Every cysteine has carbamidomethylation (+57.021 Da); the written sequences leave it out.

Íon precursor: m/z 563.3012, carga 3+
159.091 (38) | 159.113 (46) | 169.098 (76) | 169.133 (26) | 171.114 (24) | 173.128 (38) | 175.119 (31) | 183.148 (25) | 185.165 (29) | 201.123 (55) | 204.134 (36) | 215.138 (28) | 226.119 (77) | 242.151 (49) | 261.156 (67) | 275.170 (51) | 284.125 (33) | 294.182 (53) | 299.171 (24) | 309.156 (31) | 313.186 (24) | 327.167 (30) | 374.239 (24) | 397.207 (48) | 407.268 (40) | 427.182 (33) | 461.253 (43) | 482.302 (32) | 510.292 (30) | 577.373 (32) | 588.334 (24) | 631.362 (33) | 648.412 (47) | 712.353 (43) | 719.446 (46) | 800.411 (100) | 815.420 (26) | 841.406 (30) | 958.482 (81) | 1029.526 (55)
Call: LPDAISDEQAAAVIFK, secure
Modified residues: none
Theoretical neutral mass: 1686.8829 Da
Precursor error: -0.6 ppm
Intensity explained: 34%
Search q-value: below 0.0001
Source protein: Quinone oxidoreductase, NADPH-dependent (qor, Q1LRZ3)
Order not shown by the fragments: L1-A4, S6-D7, A12-V13, F15-K16
Assignments: y(2) at 294.182 | y(3) at 407.268 | y(3)²⁺ at 204.134 | y(5) at 577.373 | y(6) at 648.412 | y(7) at 719.446 | b(4) at 397.207 | b(5) at 510.292 | b(7) at 712.353 | b(8) at 841.406 | a(2) at 183.148 | a(5) at 482.302 | int AAV at 242.151 | int PDA at 284.125 | int AAAV at 313.186

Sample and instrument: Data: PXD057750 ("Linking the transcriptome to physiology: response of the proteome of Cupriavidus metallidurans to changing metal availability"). Source species: Cupriavidus metallidurans CH34. The sample: medium: Tris-buffered mineral salt medium with sodium gluconate. The digest was prepared with trypsin. Mass spectrometer Orbitrap Exploris 480, fragmentation HCD.